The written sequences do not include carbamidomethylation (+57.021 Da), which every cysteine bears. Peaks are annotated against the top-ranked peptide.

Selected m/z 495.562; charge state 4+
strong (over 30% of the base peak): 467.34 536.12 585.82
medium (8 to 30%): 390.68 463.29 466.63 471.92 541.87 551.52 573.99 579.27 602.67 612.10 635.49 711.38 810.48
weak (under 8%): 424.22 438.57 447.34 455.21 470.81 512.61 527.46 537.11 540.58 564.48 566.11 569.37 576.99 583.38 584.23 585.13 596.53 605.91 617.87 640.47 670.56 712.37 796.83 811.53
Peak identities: y11+++ (390.68); y9++ (471.92); y10++ (536.12); b5 (569.37); y6-H2O (583.38); y11++ (585.82); b18+++ (612.10); b6 (640.47); y13++ (670.56); b7 (711.38); b7 isotope (712.37); b8 or b16++ (810.48)
Leading candidate: DLRLAAAVVKGRKVAANVK
Match probability: 0.99
Calculated mass: 1978.2164 Da
Explained intensity: 37%
Cleavages seen: 7 of 18
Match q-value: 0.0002
Protein: 3-isopropylmalate dehydratase (leu2, O14289)
Protein positions: 366-384
Precursor neutral mass: 1978.219 Da
Order not shown by the fragments: D1-A5, G11-V18

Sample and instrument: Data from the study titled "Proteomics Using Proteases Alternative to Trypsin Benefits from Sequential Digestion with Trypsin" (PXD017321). The biological material was derived from Schizosaccharomyces pombe OY26. Sample details: strain: oy26; material: whole cell lysate; extract: in-gel digest with AspN. Digestion of the proteins employed Asp-N. Instrument: LTQ Orbitrap Elite (fragmentation by CID). Low-resolution MS/MS; allow 0.5 m/z on fragment masses.